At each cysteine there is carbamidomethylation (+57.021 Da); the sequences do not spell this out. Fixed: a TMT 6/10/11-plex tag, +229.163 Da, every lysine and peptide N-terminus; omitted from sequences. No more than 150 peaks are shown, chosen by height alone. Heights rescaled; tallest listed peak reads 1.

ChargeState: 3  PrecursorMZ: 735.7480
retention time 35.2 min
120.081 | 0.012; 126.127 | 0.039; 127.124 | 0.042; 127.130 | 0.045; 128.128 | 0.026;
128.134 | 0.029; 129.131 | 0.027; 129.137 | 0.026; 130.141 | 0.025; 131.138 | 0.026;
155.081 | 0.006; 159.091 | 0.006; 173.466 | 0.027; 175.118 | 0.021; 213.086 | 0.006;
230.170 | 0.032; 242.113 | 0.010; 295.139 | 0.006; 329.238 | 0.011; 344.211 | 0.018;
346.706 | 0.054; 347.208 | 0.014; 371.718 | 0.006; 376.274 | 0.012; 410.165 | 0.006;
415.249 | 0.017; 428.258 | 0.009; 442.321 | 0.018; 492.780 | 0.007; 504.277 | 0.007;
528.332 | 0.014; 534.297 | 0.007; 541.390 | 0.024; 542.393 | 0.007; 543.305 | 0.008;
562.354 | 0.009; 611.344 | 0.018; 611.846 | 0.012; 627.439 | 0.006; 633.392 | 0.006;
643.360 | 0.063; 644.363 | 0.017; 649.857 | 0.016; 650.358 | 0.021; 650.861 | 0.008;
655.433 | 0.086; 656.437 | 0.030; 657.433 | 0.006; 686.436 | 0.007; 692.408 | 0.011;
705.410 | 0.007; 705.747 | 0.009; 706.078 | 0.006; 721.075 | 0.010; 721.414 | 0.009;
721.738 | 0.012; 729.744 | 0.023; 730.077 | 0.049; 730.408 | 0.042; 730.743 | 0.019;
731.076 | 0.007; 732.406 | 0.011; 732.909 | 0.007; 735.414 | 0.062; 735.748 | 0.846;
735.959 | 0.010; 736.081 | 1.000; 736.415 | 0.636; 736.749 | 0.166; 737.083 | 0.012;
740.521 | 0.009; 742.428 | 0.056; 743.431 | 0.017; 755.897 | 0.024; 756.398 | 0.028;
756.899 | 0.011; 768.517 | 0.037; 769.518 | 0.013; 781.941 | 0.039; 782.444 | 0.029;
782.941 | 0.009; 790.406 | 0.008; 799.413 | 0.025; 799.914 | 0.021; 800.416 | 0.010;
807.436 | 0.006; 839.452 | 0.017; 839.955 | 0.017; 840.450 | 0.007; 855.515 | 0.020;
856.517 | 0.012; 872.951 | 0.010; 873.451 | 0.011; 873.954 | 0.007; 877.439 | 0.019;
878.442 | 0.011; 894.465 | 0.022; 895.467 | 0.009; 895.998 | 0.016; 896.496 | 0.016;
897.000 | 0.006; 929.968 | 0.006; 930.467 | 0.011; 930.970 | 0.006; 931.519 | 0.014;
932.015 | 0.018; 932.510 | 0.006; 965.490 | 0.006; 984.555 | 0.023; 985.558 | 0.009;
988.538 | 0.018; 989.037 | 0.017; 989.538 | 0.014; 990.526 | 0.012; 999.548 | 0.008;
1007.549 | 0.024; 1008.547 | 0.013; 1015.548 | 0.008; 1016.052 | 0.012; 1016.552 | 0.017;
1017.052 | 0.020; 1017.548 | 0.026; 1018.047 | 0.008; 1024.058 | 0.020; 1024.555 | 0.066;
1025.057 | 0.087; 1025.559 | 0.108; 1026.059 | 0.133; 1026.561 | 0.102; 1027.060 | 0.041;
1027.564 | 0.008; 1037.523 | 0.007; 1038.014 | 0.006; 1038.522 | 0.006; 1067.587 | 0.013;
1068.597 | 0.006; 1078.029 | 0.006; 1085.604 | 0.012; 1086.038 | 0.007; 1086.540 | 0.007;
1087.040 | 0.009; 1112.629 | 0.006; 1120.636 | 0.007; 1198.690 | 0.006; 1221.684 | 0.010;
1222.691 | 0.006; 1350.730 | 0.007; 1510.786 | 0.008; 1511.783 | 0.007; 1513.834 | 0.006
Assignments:
y1 +R 175.118
y3 +CK 692.408
y3^2 346.706
y4 +D 807.436
y5 +S 894.465
y6 +L 1007.549
y6^2 504.277
y7 +L 1120.636
y8 +T 1221.684
y8^2 611.344
y9 +E 1350.730
y10^2 +L 732.406
y11^2 +V 781.941
y12^2 +D 839.452
y13^2 +I 895.998
y14^2 +A 931.519
b1 +N 344.211
b2 +A 415.249
b3 +I 528.332
b4 +D 643.360
b5 +V 742.428
b6 +L 855.515
b7 +E 984.555
b8 +T 1085.604
b9 +L 1198.690
b12 +LSD 1513.834
b14^2 +CK 1016.052
y4-NH3 790.406
y5-NH3 877.439
y6-NH3 990.526
b8-H2O 1067.587
p-H2O^3 729.744
p-NH3^3 730.077
p^3 735.748
whole tag 230.170
reporter 126.127
reporter 127.124
reporter 127.130
reporter 128.128
reporter 128.134
reporter 129.131
reporter 129.137
reporter 130.141
reporter 131.138
y3^2 13C 347.208
y8^2 13C 611.846
b4 13C 644.363
p-NH3^3 13C 730.408
p-NH3^3 13C2 730.743
p-NH3^3 13C3 731.076
y10^2 13C 732.909
p^3 13C 736.081
p^3 13C2 736.415
p^3 13C3 736.749
b5 13C 743.431
y11^2 13C 782.444
y11^2 13C2 782.941
y12^2 13C 839.955
y12^2 13C2 840.450
b6 13C 856.517
y5-NH3 13C 878.442
y5 13C 895.467
y13^2 13C 896.496
y13^2 13C2 897.000
y14^2 13C 932.015
y14^2 13C2 932.510
b7 13C 985.558
y6 13C 1008.547
b14^2 13C 1016.552
b14^2 13C2 1017.052
b14^2 13C3 1017.548
b8-H2O 13C 1068.597
y8 13C 1222.691
Sequence: NAIDVLETLLSDCKR (near certain)
Mods: only the fixed ones; Monoisotopic mass: 2204.2240 Da; Matched intensity: 73%; Bonds covered: 13 of 14; Protein match: Uncharacterized protein (CTHT_0052080, G0SDK2); Neutral mass: 2204.222 Da

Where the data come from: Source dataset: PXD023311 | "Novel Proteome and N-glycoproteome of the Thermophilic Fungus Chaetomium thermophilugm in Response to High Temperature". The sample derives from Thermochaetoides thermophila. Recorded for this sample: strain: CGMCC 3.17990; material: mycelium; medium: CCM medium; time: 3 days growth; temperature: 30, 50 and 55 °C mixed in one TMT set; fraction: 17. Digested with trypsin. The spectra come from Q Exactive Plus, and fragmentation was by HCD.